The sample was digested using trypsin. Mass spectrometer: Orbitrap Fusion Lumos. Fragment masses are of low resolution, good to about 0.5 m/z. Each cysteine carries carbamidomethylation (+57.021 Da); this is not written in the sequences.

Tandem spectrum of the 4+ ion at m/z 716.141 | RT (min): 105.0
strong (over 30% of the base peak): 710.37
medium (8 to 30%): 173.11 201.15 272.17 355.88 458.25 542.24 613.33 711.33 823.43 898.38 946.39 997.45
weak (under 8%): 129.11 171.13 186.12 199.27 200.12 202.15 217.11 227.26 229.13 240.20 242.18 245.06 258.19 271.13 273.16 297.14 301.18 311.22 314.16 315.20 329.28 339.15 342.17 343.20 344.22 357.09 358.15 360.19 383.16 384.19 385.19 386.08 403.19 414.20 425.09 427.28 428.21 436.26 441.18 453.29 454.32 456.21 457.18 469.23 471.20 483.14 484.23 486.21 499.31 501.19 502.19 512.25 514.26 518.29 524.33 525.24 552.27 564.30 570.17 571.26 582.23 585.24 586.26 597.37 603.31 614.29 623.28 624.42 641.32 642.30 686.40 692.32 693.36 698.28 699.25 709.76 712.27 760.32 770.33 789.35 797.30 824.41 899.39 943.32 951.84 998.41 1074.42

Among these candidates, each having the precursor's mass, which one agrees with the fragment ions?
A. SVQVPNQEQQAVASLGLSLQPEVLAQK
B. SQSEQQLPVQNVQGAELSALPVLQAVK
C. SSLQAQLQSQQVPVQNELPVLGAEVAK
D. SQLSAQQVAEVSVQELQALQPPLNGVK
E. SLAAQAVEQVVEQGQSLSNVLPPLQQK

E. Matched b and y ions stand at 8 for A, 5 for B, 2 for C, 3 for D and 16 for E.

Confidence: 99%
Ions assigned:
ion	m/z
y3 +QQK	403.19
y5 +PL	613.33
y6 +P	710.37
y6^2+	355.88
y7 +L	823.43
b2 +SL	201.15
b3 +A	272.17
b4 +A	343.20
b5 +Q	471.20
b6 +A	542.24
b7 +V	641.32
b8 +E	770.33
b9 +Q	898.38
b10 +V	997.45
b7-H2O	623.28
a2	173.11
y5 M+1	614.29
b7 M+1	642.30
y6 M+1	711.33
y7 M+1	824.41
b9 M+1	899.39
b10 M+1	998.41